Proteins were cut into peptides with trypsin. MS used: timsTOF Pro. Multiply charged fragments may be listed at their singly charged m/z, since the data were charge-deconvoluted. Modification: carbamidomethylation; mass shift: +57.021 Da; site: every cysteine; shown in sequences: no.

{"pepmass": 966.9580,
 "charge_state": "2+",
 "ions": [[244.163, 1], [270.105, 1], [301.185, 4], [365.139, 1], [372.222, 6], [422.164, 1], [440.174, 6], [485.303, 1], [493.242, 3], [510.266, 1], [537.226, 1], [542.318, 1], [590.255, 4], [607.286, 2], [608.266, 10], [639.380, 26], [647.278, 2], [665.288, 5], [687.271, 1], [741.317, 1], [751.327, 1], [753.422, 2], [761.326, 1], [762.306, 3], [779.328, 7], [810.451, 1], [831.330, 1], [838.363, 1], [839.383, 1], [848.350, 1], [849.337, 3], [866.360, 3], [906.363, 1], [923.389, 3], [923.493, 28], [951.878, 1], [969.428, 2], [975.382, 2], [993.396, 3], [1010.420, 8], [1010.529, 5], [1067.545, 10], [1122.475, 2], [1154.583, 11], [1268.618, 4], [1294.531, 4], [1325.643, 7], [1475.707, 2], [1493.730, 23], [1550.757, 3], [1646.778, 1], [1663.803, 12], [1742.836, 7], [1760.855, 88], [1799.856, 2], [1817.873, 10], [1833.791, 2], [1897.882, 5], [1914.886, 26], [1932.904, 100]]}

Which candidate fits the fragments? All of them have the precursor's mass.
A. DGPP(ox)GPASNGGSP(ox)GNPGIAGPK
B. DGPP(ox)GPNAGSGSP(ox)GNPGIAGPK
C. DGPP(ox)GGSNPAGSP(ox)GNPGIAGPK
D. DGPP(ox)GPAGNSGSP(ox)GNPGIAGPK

Final answer: D, DGPP(ox)GPAGNSGSP(ox)GNPGIAGPK. Per candidate, the matched b and y ions number 24 for A, 24 for B, 21 for C and 28 for D.

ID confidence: 90%
Fragment annotation: y2 = 244.163; y3 = 301.185; y4 = 372.222; y5 = 485.303; y7 = 639.380; y8 = 753.422; y9 = 810.451; y10 = 923.493; y11 = 1010.529; y12 = 1067.545; y13 = 1154.583; y14 = 1268.618; y15 = 1325.643; y17 = 1493.730; y18 = 1550.757; y19 = 1663.803; y20 = 1760.855; y21 = 1817.873; b3 = 270.105; b5 = 440.174; b6 = 537.226; b7 = 608.266; b8 = 665.288; b9 = 779.328; b10 = 866.360; b11 = 923.389; b12 = 1010.420; b15 = 1294.531; y17-H2O = 1475.707; y19-NH3 = 1646.778; y20-H2O = 1742.836; y21-H2O = 1799.856; b4-H2O = 365.139; b5-H2O = 422.164; b7-H2O = 590.255; b8-H2O = 647.278; b9-H2O = 761.326; b9-NH3 = 762.306; b10-H2O = 848.350; b10-NH3 = 849.337; b11-NH3 = 906.363; b12-NH3 = 993.396; a10 = 838.363; parent = 1932.904; int PP(ox)GPAG = 493.242